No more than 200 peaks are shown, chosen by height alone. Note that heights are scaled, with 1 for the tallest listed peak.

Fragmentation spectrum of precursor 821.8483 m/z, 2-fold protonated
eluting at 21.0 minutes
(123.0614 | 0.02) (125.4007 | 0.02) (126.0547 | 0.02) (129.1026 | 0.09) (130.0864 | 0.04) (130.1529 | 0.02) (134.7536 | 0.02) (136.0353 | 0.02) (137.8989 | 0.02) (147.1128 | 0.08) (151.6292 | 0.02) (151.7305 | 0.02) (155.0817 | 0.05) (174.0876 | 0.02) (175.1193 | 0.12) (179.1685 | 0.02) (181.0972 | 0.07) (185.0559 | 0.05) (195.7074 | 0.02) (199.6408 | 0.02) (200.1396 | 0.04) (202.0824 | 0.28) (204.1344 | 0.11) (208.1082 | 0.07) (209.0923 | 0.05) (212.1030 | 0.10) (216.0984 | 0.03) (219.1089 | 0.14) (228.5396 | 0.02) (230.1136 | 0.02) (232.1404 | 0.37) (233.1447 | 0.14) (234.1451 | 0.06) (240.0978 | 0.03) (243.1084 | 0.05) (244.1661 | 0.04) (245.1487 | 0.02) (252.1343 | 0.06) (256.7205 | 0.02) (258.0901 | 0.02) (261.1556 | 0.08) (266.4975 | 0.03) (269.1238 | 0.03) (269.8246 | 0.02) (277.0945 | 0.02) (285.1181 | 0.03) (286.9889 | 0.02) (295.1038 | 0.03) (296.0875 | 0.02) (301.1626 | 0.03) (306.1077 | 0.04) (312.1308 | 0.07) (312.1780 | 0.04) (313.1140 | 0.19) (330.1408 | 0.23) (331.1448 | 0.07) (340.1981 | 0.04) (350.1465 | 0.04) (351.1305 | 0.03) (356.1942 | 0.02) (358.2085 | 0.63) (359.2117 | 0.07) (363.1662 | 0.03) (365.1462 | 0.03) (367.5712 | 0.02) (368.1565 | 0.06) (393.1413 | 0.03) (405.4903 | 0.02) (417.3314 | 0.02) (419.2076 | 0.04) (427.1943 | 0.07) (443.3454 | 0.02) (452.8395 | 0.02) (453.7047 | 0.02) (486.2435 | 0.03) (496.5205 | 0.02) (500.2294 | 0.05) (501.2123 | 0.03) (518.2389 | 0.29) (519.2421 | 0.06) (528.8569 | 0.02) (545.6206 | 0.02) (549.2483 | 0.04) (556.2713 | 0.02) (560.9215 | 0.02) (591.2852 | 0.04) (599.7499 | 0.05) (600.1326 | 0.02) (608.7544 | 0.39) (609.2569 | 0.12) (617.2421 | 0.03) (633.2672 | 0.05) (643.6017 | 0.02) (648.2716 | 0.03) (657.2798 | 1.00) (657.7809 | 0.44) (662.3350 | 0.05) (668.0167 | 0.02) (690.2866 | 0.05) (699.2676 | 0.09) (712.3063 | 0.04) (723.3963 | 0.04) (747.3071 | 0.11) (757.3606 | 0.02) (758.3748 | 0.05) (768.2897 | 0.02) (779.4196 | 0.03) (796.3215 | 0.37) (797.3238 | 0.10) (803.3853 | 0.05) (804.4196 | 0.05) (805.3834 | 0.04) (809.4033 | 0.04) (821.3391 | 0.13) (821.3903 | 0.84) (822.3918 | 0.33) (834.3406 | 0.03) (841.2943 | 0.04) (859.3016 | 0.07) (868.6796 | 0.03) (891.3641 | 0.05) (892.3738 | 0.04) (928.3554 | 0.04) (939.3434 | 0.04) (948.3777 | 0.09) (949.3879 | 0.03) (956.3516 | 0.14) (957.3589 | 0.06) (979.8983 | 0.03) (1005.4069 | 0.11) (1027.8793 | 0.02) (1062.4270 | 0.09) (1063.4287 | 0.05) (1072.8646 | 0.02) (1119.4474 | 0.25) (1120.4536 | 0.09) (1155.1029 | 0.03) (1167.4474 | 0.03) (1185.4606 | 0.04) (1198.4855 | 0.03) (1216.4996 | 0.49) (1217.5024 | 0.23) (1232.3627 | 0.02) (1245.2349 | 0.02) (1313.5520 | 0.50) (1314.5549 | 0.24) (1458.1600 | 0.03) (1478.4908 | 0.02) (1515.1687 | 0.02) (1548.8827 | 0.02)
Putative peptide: SNQPPGGGGGSGGDC[Carbamidomethyl]PGGK, confident
Modified residues: carbamidomethylation on C15 | Elemental formula: C63H99N23O27S | Calculated mass: 1641.6801 Da | Precursor error: +1.2 ppm | Bond coverage: 17 of 18 | Protein: Tomoregulin-1 (TMEFF1, Q8IYR6) | Taxon: Homo sapiens | Order not shown by the fragments: S1-N2
Fragment matches:
* 129.1026 = y1-18
* 130.0864 = y1-17
* 147.1128 = y1
* 155.0817 = PG internal
* 174.0876 = a2
* 185.0559 = b2-17
* 202.0824 = b2
* 204.1344 = y2
* 212.1030 = PGG internal
* 243.1084 = NQ internal
* 252.1343 = PPG internal
* 258.0901 = C[Carbamidomethyl]P internal
* 261.1556 = y3
* 269.1238 = PGGG internal
* 312.1308 = b3-18
* 313.1140 = b3-17
* 330.1408 = b3
* 331.1448 = b3 iso1
* 340.1981 = y4-18
* 358.2085 = y4
* 359.2117 = y4 iso1
* 427.1943 = b4
* 501.2123 = y5-17
* 518.2389 = y5
* 519.2421 = y5 iso1
* 599.7499 = y15-18^2
* 608.7544 = y15^2
* 609.2569 = y15^2 iso1
* 633.2672 = y6
* 648.2716 = y16-18^2
* 657.2798 = y16^2
* 657.7809 = y16^2 iso1
* 690.2866 = y7
* 712.3063 = y17-18^2
* 747.3071 = y8
* 834.3406 = y9
* 891.3641 = y10
* 892.3738 = y10 iso1
* 948.3777 = y11
* 949.3879 = y11 iso1
* 1005.4069 = y12
* 1062.4270 = y13
* 1063.4287 = y13 iso1
* 1119.4474 = y14
* 1120.4536 = y14 iso1
* 1198.4855 = y15-18
* 1216.4996 = y15
* 1217.5024 = y15 iso1
* 1313.5520 = y16
* 1314.5549 = y16 iso1

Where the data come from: Organism of origin: Homo sapiens. Conditions of this sample: clinical group: histologically normal; time: fetal; material: brain; extract: basic reversed-phase peptide fractionation; method: basic reversed-phase fractionation, LTQ Orbitrap Elite; fraction: 17. Fragmentation mode: HCD.